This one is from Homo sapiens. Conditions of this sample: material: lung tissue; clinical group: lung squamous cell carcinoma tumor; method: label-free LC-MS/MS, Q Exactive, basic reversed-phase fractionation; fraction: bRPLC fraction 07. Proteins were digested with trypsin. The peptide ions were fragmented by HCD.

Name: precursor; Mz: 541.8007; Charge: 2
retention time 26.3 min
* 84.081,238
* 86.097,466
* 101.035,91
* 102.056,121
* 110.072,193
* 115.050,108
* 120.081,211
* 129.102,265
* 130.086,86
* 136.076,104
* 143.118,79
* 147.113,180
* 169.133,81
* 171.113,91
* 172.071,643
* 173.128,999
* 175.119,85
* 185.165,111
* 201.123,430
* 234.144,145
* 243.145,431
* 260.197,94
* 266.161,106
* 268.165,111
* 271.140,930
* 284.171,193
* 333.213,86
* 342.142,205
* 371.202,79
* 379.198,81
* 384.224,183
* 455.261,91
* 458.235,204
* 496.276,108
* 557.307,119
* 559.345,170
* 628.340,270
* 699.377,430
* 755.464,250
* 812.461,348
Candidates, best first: {"[Carbamyl]-GAVLAAVSSHK": "99%"}
Calculated monoisotopic mass: 1081.5880 Da; Precursor mass error: -1.1 ppm; Intensity explained: 62%; Observed mass: 1081.587 Da
Assignments:
* 271.140 = b3
* 172.071 = b2
* 86.097 = immonium L/I
* 243.145 = a3
* 699.377 = y7
* 812.461 = y8
* 628.340 = y6
* 129.102 = y1-H2O
* 84.081 = immonium K-NH3
* 458.235 = y4
* 110.072 = immonium H
* 284.171 = y2
* 384.224 = b4
* 147.113 = y1
* 557.307 = y5
* 266.161 = y2-H2O
* 101.035 = b1
* 171.113 = int AV
* 455.261 = b5
* 130.086 = y1-NH3
* 371.202 = y3
* 143.118 = int AV-CO